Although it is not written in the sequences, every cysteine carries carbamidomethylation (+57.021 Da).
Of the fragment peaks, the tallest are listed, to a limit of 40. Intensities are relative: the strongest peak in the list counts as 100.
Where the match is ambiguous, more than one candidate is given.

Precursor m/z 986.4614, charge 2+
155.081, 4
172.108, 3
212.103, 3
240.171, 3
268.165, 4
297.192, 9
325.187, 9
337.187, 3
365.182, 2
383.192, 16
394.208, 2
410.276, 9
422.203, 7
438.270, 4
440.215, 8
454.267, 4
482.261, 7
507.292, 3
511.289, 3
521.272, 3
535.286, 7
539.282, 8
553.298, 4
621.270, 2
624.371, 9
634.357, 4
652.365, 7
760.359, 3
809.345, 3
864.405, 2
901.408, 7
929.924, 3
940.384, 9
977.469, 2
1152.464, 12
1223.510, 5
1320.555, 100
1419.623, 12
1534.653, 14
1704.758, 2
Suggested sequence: IGPGIDVPAPDMSTGEREM (prob. 99%)
Modified residues: none; Formula: C82H134N22O30S2; Cleavages seen: 12 of 18; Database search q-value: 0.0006; Protein match: Glutamate dehydrogenase 1, mitochondrial (GLUD1, P00367); Location: 215-233; Organism: Homo sapiens; Peptide ends: one end was not made by the enzyme; Order not fixed by the main ion series: P10-D11, S13-T14, G15-M19
Annotated peaks:
155.081, 4 (GP internal)
172.108, 3 (none)
212.103, 3 (GPG internal)
240.171, 3 (a3)
268.165, 4 (b3)
297.192, 9 (a4)
325.187, 9 (b4)
337.187, 3 (none)
365.182, 2 (none)
383.192, 16 (PGID internal)
394.208, 2 (none)
410.276, 9 (a5)
422.203, 7 (none)
438.270, 4 (b5)
440.215, 8 (none)
454.267, 4 (none)
482.261, 7 (PGIDV internal)
507.292, 3 (none)
511.289, 3 (none)
521.272, 3 (none)
535.286, 7 (b6-H2O)
539.282, 8 (none)
553.298, 4 (b6)
621.270, 2 (y5)
624.371, 9 (a7)
634.357, 4 (b7-H2O)
652.365, 7 (b7)
760.359, 3 (none)
809.345, 3 (y7)
864.405, 2 (none)
901.408, 7 (y17++)
929.924, 3 (y18++)
940.384, 9 (y8)
977.469, 2 (none)
1152.464, 12 (y10)
1223.510, 5 (y11)
1320.555, 100 (y12)
1419.623, 12 (y13)
1534.653, 14 (y14)
1704.758, 2 (y16)

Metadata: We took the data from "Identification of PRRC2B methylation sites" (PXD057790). The sample was taken from Homo sapiens. Sample conditions: strain: HEK 293T; extract: chymotrypsin digest. Cleavage enzyme: chymotrypsin. The instrument was Q Exactive, and the fragmentation method was HCD.